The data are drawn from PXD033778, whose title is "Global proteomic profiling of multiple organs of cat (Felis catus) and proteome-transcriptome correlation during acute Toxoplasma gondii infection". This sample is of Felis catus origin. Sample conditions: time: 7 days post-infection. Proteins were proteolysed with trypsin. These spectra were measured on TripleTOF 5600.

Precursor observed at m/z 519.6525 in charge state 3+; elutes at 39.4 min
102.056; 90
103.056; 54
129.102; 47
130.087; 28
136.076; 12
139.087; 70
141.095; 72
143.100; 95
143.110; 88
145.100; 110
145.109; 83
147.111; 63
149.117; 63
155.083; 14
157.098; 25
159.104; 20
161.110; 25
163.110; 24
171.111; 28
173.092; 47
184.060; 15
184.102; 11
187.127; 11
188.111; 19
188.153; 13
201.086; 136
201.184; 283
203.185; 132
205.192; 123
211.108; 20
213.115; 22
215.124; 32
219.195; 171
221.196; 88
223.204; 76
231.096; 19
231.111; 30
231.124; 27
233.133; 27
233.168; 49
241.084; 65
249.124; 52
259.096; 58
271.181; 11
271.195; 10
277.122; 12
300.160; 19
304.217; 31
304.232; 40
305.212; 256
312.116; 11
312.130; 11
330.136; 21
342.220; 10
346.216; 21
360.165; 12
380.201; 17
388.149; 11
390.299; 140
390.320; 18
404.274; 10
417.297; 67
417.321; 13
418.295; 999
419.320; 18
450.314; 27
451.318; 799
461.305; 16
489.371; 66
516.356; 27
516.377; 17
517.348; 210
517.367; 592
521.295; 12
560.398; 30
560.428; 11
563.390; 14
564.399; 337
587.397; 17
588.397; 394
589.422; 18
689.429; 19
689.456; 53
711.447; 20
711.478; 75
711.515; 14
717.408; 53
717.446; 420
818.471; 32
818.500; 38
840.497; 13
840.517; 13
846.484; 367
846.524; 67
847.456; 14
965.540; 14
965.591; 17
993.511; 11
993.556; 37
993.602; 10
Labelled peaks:
imm(E) 102.056
AE-28 internal 173.092
AE internal 201.086
tag ion 305.212
a1 390.299
b1 418.295
y1 451.318
a2 489.371
b2 517.367
a3 560.398
y2 564.399
b3 588.397
y3 711.478
b4 717.446
y4 840.517
b5 846.484
b6 993.556
First choice: [iTRAQ8plex]-IVAEEFLK[iTRAQ8plex]
Confidence: firm, 99%
PTMs: an iTRAQ 8-plex tag on the N-terminus and an iTRAQ 8-plex tag on K8; Elemental formula: C59[13C]14H121N15[15N]2O19; Backbone bonds with an ion: 7 of 7; Protein match: Actin related protein 2/3 complex subunit 4 (TPRG1L, A0ABI7WYR9); Residues: 255-262; Organism: Felis catus; Measured neutral mass: 1555.936 Da